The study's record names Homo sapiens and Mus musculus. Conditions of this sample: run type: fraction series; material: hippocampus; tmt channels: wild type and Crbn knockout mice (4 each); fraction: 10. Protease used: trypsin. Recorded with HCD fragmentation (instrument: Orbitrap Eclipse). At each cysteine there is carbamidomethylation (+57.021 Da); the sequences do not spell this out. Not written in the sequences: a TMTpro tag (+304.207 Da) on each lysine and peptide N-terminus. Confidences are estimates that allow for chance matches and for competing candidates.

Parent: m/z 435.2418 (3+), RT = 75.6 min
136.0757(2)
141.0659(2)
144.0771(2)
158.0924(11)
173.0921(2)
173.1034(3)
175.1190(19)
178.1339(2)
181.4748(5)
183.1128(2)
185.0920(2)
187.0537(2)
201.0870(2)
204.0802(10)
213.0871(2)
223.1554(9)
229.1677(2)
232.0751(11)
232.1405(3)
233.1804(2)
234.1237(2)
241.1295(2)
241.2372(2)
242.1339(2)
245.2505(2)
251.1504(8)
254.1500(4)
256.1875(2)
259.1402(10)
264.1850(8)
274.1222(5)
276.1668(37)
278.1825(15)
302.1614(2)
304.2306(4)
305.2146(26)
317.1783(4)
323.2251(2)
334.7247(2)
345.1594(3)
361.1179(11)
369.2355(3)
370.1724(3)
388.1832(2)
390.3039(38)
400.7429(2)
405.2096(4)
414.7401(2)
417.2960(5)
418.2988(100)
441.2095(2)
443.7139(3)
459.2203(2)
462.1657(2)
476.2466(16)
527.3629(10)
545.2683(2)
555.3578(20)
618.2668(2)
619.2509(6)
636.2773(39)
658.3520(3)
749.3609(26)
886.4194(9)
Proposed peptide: LHLCAETR
Conf.: confident
Competing matches: n/a
Modifications: only the fixed ones; Theoretical neutral mass: 1302.7039 Da; Precursor error: -0.2 ppm; Bond coverage: 7 of 7; Organism: Mus musculus; Measured neutral mass: 1302.704 Da; Order not shown by the fragments: none
Peak labels: 175.1190 y1, 276.1668 y2, 405.2096 y3, 476.2466 y4, 636.2773 y5, 749.3609 y6, 886.4194 y7, 443.7139 y7^2, 418.2988 b1, 555.3578 b2, 278.1825 b2^2, 334.7247 b3^2, 414.7401 b4^2, 158.0924 y1-NH3, 259.1402 y2-NH3, 388.1832 y3-NH3, 459.2203 y4-NH3, 618.2668 y5-H2O, 619.2509 y5-NH3, 390.3039 a1, 527.3629 a2, 173.0921 AE-CO internal, 201.0870 AE internal, 204.0802 CA-CO internal, 223.1554 HL-CO internal, 232.0751 CA internal, 251.1504 HL internal, 274.1222 LC internal, 345.1594 LCA internal, 361.1179 CAE internal, 462.1657 CAET internal, 305.2146 tag ion